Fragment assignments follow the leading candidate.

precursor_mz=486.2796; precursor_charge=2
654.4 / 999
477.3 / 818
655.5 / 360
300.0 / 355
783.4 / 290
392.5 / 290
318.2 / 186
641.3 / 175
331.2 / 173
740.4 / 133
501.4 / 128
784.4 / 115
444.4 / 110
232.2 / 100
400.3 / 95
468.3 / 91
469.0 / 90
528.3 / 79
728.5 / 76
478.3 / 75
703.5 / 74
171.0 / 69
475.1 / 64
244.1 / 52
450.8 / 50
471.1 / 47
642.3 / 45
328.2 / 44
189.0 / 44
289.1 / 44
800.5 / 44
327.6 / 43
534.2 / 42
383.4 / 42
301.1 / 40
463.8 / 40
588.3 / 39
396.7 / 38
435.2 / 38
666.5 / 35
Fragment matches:
232.2: y2
331.2: y3
444.4: y4
654.4: y6
783.4: y7
392.5: y7++
189.0: b2
318.2: b3
528.3: b5
641.3: b6
740.4: b7
171.0: b2-H2O
300.0: b3-H2O
477.3: prec-H2O++
642.3: b6 isotope
655.5: y6 isotope
784.4: y7 isotope
Best candidate: STEPLIVGR 99%
Chemical formula: C42H74N12O14
Precursor mass error: -0.1 ppm
Share of listed intensity explained: 77%
Backbone bonds with an ion: 5 of 8
From protein: MFT-like protein (KP509_19G003400, A0A8T2SLH8)
Protein positions: 7-15
Residues whose order the peaks leave open: S1-T2, P4-L5, G8-R9

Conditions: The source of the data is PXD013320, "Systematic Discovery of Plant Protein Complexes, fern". Source organism: Ceratopteris richardii. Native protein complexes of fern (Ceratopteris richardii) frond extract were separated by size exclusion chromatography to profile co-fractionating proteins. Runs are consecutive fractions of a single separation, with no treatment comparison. The peptides come from proteins digested with trypsin. Instrument = Orbitrap Fusion. Low-resolution MS/MS; allow 0.5 m/z on fragment masses.